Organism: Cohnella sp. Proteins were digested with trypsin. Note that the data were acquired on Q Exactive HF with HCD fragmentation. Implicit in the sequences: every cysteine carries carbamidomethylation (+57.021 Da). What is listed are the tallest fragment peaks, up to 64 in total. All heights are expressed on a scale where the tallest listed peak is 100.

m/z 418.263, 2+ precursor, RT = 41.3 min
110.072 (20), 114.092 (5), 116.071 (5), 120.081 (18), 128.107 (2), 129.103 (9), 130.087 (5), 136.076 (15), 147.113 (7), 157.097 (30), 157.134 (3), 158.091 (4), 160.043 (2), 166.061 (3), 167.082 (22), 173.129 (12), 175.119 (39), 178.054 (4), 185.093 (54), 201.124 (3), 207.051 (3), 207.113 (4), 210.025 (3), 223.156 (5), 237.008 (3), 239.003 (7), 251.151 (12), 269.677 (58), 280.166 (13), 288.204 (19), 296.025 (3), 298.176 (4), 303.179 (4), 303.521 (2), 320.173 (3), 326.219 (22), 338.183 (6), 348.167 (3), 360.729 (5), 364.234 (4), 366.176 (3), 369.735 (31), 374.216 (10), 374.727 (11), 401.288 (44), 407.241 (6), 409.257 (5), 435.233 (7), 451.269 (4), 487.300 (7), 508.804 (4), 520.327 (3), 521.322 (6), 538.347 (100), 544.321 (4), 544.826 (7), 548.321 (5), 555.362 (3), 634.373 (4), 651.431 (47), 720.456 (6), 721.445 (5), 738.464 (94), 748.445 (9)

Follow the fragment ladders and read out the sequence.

The precursor at m/z 418.263, charge 2+, has a neutral mass of 834.511 Da.

y series from the C-terminal end, starting value H2O + H+ (19.018):
y1 175.119: +156.101 = R
y2 288.204: +113.085 = L/I
y3 401.288: +113.084 = L/I
y4 538.347: +137.059 = H
y5 651.431: +113.084 = L/I
y6 738.464: +87.033 = S
Final y -> MH+: 97.05 = P

b series (read from the N-terminus; start 1.007, a proton):
b2 185.093: +184.086 = a mass that would fit P + S
b3 298.176: +113.083 = L/I
b4 435.233: +137.057 = H
b5 548.321: +113.088 = L/I
The last b ion falls 269.19 short of MH+ minus water, which corresponds to a mass that would fit L/I + R

The assignment is PSIHLIR, and calculation gives its mass as 834.508 Da. The mass differences alone cannot distinguish L from I.

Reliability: secure
Annotation: 175.119 y1; 288.204 y2; 401.288 y3; 538.347 y4; 269.677 y4^2; 651.431 y5; 326.219 y5^2; 738.464 y6; 369.735 y6^2; 185.093 b2; 298.176 b3; 435.233 b4; 548.321 b5; 158.091 y1-NH3; 521.322 y4-NH3; 720.456 y6-H2O; 360.729 y6-H2O^2; 167.082 b2-H2O; 280.166 b3-H2O; 157.097 a2; 407.241 a4; 520.327 a5; 409.257 p-H2O^2; 173.129 int(SI-CO); 201.124 int(SI); 223.156 int(IH-CO); 251.151 int(IH); 320.173 int(SIH-H2O); 338.183 int(SIH); 364.234 int(IHL); 451.269 int(SIHL); 110.072 immonium H